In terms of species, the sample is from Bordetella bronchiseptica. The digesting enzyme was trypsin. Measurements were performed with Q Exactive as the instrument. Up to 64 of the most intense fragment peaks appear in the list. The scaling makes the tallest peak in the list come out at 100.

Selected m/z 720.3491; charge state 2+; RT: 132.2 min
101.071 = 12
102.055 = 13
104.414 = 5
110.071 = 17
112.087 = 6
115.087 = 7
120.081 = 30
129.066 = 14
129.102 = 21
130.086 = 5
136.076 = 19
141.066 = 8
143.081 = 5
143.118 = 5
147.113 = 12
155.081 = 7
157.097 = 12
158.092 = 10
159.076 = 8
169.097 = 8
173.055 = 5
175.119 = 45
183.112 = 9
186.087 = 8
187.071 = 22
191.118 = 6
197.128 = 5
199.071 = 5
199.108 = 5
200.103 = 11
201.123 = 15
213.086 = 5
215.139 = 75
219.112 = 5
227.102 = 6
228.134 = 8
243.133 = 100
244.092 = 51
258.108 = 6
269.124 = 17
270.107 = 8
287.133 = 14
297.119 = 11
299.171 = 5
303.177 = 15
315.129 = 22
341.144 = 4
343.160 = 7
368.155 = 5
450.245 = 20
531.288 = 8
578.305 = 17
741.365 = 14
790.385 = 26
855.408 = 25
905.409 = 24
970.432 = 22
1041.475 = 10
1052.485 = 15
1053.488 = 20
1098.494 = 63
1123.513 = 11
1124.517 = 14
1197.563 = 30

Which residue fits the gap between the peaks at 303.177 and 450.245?
The gap equals 147.068 and corresponds to phenylalanine (F), which has a residue mass of 147.068.

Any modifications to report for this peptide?
Negative.

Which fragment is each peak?
175.119 y1 | 303.177 y3 | 450.245 y4 | 578.305 y5 | 741.365 y6 | 855.408 y7 | 970.432 y8 | 1041.475 y9 | 1098.494 y10 | 1197.563 y11 | 243.133 b2 | 158.092 y1-NH3 | 215.139 a2 | 129.066 int GA | 129.102 int VG-CO | 157.097 int VG | 228.134 int VGA | 343.160 int VGAD | 101.071 imm(Q) | 102.055 imm(E) | 112.087 imm(R-NH3) | 120.081 imm(F) | 136.076 imm(Y)

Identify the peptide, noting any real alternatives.
1. IEVGADNYQFGAR (high, 99%)
Further peaks fit a co-eluting peptide: ADGAAFDAGMGGIER, 2+, precursor 719.32. Ions: 187.071 b2 | 244.092 b3 | 315.129 b4 | 531.288 y5 | 790.385 y8 | 905.409 y9 | 1052.485 y10 | 1123.513 y11